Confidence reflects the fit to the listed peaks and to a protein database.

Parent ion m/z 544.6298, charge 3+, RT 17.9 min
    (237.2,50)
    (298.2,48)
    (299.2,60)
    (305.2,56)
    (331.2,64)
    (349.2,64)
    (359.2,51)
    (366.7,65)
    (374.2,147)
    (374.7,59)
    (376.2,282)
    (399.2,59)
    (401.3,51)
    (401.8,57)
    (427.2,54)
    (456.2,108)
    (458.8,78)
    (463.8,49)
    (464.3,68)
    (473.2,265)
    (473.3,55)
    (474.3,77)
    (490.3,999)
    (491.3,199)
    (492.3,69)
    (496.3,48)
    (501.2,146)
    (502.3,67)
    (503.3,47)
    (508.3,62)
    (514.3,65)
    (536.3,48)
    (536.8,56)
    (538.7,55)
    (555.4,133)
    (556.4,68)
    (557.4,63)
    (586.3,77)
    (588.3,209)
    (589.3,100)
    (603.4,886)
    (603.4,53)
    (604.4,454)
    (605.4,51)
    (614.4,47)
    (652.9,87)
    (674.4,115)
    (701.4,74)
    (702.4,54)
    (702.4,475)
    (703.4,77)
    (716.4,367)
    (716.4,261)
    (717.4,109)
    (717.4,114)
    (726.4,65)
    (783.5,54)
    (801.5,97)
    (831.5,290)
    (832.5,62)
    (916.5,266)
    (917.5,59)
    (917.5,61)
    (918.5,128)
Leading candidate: SLKPEFVDIINSRN (0.99)
Modified residues: none
Elemental formula: C72H118N20O23
Monoisotopic mass: 1630.8679 Da
Matched intensity: 56%
Backbone bonds with an ion: 7 of 13
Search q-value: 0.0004
Source protein: Triosephosphate isomerase (TPI1, P00942)
Location: 235-248
Organism: Saccharomyces cerevisiae
Termini: one end was not made by the enzyme
Peak labels:
    (237.2,50) n/a
    (298.2,48) n/a
    (299.2,60) n/a
    (305.2,56) n/a
    (331.2,64) n/a
    (349.2,64) n/a
    (359.2,51) n/a
    (366.7,65) n/a
    (374.2,147) n/a
    (374.7,59) n/a
    (376.2,282) y3
    (399.2,59) n/a
    (401.3,51) b7 2+
    (401.8,57) n/a
    (427.2,54) n/a
    (456.2,108) n/a
    (458.8,78) b8 2+
    (463.8,49) n/a
    (464.3,68) n/a
    (473.2,265) y4-NH3
    (473.3,55) n/a
    (474.3,77) n/a
    (490.3,999) y4
    (491.3,199) y4 isotope
    (492.3,69) n/a
    (496.3,48) n/a
    (501.2,146) n/a
    (502.3,67) n/a
    (503.3,47) n/a
    (508.3,62) n/a
    (514.3,65) n/a
    (536.3,48) n/a
    (536.8,56) n/a
    (538.7,55) n/a
    (555.4,133) b5
    (556.4,68) n/a
    (557.4,63) n/a
    (586.3,77) y5-NH3
    (588.3,209) n/a
    (589.3,100) n/a
    (603.4,886) y5
    (603.4,53) n/a
    (604.4,454) n/a
    (605.4,51) n/a
    (614.4,47) n/a
    (652.9,87) n/a
    (674.4,115) a6
    (701.4,74) n/a
    (702.4,54) n/a
    (702.4,475) b6
    (703.4,77) b6 isotope
    (716.4,367) y6
    (716.4,261) n/a
    (717.4,109) n/a
    (717.4,114) n/a
    (726.4,65) n/a
    (783.5,54) b7-H2O
    (801.5,97) b7
    (831.5,290) y7
    (832.5,62) y7 isotope
    (916.5,266) b8
    (917.5,59) b8 isotope
    (917.5,61) n/a
    (918.5,128) n/a

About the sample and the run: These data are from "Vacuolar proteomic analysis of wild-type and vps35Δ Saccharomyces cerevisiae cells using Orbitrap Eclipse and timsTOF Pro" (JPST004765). This one is from Saccharomyces cerevisiae. Experimental condition: strain: BY4741; material: isolated vacuoles; genotype: wild type; time: stationary phase. Digestion protease: trypsin. Expect fragment mass errors of up to 0.5 m/z.